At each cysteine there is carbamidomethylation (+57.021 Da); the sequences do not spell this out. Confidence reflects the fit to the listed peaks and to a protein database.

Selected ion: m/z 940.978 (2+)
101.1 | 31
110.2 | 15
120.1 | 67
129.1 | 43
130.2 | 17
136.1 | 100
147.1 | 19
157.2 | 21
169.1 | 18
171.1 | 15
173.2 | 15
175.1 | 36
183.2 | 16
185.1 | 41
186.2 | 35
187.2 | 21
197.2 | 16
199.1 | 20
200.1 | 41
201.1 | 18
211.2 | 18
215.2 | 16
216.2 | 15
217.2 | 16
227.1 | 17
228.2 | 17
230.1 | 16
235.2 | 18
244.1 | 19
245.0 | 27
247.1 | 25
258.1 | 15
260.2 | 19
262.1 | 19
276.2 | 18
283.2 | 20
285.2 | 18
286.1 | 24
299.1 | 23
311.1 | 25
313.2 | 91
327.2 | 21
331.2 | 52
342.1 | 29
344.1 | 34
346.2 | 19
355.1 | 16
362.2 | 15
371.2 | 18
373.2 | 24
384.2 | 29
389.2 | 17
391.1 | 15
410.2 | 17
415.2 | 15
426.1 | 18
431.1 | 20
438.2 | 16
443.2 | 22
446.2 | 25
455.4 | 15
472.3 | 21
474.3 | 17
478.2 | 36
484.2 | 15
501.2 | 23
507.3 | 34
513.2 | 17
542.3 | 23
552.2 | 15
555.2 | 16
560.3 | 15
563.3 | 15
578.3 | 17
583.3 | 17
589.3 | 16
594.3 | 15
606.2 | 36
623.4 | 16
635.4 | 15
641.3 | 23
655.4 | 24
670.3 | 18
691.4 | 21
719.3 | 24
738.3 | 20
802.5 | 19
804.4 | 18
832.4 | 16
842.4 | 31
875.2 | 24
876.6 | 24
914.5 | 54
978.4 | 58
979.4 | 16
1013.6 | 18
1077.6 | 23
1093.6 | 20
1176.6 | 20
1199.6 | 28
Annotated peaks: y1 = 147.1 | y2 = 260.2 | y3 = 373.2 | y4 = 472.3 | y5 = 635.4 | y8 = 978.4 | y9 = 1077.6 | b3 = 331.2 | b4 = 478.2 | b5 = 641.3 | b6 = 804.4 | y1-H2O = 129.1 | y4-NH3 = 455.4 | b2-H2O = 185.1 | b3-H2O = 313.2 | b5-H2O = 623.4 | a2 = 175.1 | F immonium = 120.1 | Y immonium = 136.1 | y8 isotope = 979.4
Putative peptide: DSQFYYVPM(+15.99)VYVILK
Confidence in the match: almost certain
Chemical formula: C91H133N17O24S; Monoisotopic mass: 1879.9430 Da; Intensity explained: 31%; Neutral mass: 1879.941 Da

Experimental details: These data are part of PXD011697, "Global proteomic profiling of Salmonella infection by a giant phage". Sample organism: Salmonella phage SPN3US. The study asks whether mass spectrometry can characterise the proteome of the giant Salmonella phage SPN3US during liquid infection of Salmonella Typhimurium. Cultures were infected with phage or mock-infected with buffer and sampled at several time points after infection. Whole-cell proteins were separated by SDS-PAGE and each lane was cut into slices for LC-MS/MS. Experimental condition: material: cells; medium: M9CA medium with glucose. Proteolysis was carried out with trypsin. The peptides were measured on Orbitrap Fusion Lumos. Fragment tolerance: 0.5 m/z.